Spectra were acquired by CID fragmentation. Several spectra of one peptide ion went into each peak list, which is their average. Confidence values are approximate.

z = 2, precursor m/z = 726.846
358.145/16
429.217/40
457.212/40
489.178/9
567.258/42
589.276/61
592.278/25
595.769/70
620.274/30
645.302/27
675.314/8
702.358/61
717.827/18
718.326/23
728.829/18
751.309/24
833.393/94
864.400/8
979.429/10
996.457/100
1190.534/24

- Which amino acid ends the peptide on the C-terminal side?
  Residue: arginine (R).

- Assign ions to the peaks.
  358.145: GHY internal | 429.217: a4 | 457.212: b4 | 489.178: GHYM internal | 567.258: y9++ | 589.276: y5 | 592.278: a5 | 595.769: y10++ | 620.274: b5 | 645.302: y11++ | 702.358: y6 | 717.827: precursor-H2O++ | 718.326: precursor-NH3++ | 751.309: b6 | 833.393: y7 | 864.400: b7 | 979.429: y8-NH3 | 996.457: y8 | 1190.534: y10

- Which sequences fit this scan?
  YVGHYMLGGHYR
How sure: 0.99

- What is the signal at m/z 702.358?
  Ion: y6. m/z: 702.358. Corresponds to the last 6 residues (LGGHYR), charge 1+.

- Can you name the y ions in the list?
  y5, y6, y7, y8, y9, y10 and y11.